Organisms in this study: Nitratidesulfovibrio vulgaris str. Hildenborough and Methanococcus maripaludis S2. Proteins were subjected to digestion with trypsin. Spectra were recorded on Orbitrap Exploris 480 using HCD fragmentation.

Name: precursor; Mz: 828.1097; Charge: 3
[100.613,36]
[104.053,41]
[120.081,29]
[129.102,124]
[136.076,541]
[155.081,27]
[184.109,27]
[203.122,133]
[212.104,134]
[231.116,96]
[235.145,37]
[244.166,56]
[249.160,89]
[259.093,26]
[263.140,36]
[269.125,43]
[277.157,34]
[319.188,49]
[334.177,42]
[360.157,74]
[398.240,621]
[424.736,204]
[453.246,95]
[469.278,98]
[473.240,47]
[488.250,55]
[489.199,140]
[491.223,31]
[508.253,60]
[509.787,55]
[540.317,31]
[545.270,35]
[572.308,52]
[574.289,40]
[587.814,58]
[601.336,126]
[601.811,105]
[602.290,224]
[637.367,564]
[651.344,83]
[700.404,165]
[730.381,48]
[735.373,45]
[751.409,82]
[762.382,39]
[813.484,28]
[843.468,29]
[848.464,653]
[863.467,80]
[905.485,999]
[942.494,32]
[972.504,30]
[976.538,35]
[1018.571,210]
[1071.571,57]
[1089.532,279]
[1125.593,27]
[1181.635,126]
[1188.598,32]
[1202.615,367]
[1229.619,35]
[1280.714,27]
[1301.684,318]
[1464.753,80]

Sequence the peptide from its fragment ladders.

In neutral form, the 3+ precursor at m/z 828.1097 has a mass of 2481.307 Da.

y ions in order from the C-terminus, measured from water plus a proton (19.018):
y2 244.166: +225.148 = a gap that could be K + P
y4 398.240: +154.074 = a gap that could be G + P
y5 469.278: +71.038 = A
y6 540.317: +71.039 = A
y7 637.367: +97.050 = P
y8 751.409: +114.042 = N
y9 848.464: +97.055 = P
y10 905.485: +57.021 = G
y11 1018.571: +113.086 = L/I
y12 1181.635: +163.064 = Y
y13 1280.714: +99.079 = V
Step from the final y ion to the whole peptide (MH+): 1201.60 = an open gap

b series read N-terminus first; origin at a proton (1.007):
b2 231.116: +230.109 = a gap that could be E + T, or M + V
b3 360.157: +129.041 = E
b4 489.199: +129.042 = E
b5 602.290: +113.091 = L/I
b6 730.381: +128.091 = K
b 1089.532: +359.151 = an open gap
b 1202.615: +113.083 = L/I
b 1301.684: +99.069 = V
b 1464.753: +163.069 = Y

The steps fix <gap 230.109>EELK<gap 359.151>LVYLGPNPAA<gap 154.074><gap 225.148>, where a mass stands for residues that they leave open. Read L as L or I.

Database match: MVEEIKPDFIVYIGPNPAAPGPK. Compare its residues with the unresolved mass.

- MV: calculated 230.109, observed 230.109
- PDF: calculated 359.148, observed 359.151
- PG: calculated 154.074, observed 154.074
- PK: calculated 225.148, observed 225.148
Total: 2481.298 Da calculated, 2481.307 Da from the precursor.

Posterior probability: 99%
Annotated peaks: {"y_10": 905.485, "y_9": 848.464, "y_4": 398.240, "y_7": 637.367, "imm(Y)": 136.076, "b_10": 1202.615, "b_11": 1301.684, "b_9": 1089.532, "b_5": 602.290, "y_11": 1018.571, "y_9(2+)": 424.736, "b_4": 489.199, "internal PN": 212.104, "a_2": 203.122, "y_12": 1181.635, "y_1-18": 129.102, "b_10(2+)": 601.811, "y_5": 469.278, "b_2": 231.116, "y_10(2+)": 453.246, "internal YI-28": 249.160, "b_11(2+)": 651.344, "y_8": 751.409, "b_12": 1464.753, "b_3": 360.157, "y_2": 244.166, "y_11(2+)": 509.787, "internal KPDF": 488.250, "internal PDFIV": 572.308, "y_7(2+)": 319.188, "b_6": 730.381, "internal PDFI": 473.240, "internal PDFIVY": 735.373, "internal GPN": 269.125, "internal YIG": 334.177, "imm(M)": 104.053, "a_5": 574.289, "y_5(2+)": 235.145, "internal VY": 263.140, "b_9(2+)": 545.270, "internal YI": 277.157, "y_6": 540.317, "imm(F)": 120.081, "y_13": 1280.714, "internal GP": 155.081, "internal PN-28": 184.109, "internal EE": 259.093}